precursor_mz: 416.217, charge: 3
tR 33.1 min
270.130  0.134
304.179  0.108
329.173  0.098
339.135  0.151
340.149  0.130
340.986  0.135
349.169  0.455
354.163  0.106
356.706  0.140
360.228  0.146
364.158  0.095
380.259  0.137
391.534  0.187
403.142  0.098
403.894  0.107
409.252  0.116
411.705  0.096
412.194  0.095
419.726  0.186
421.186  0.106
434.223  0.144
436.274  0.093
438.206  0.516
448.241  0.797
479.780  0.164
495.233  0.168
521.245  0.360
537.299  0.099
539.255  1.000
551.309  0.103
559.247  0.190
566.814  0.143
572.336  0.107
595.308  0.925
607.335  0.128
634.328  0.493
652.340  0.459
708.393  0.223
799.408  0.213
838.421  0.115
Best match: SNHVTLFVDSK
Estimated probability: 99%
Calculated monoisotopic mass: 1245.6354 Da
Protein match: Large ribosomal subunit protein uL22 (rplV, A0A076IZ53)
Protein positions: 119-129
Precursor neutral mass: 1245.629 Da
Order not fixed by the main ion series: S1-H3, D9-K11
Assigned peaks: 270.13: b5^2; 339.14: b3; 349.17: y3; 360.23: internal LFV; 421.19: b4-NH3; 438.21: b4; 448.24: y4; 521.25: b5-H2O; 539.26: b5; 595.31: y5; 634.33: b6-H2O; 652.34: b6; 708.39: y6; 799.41: b7

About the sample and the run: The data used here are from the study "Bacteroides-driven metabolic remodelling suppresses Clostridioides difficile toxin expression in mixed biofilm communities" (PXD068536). Sample: Phocaeicola dorei CL02T00C15. The study asks how Bacteroides species change Clostridioides difficile toxin expression in mixed biofilms. Proteomics compares Phocaeicola (Bacteroides) dorei biofilms grown alone with biofilms co-cultured with C. difficile, three biological replicates each. The peptides result from digestion with trypsin. Data were collected on timsTOF Pro.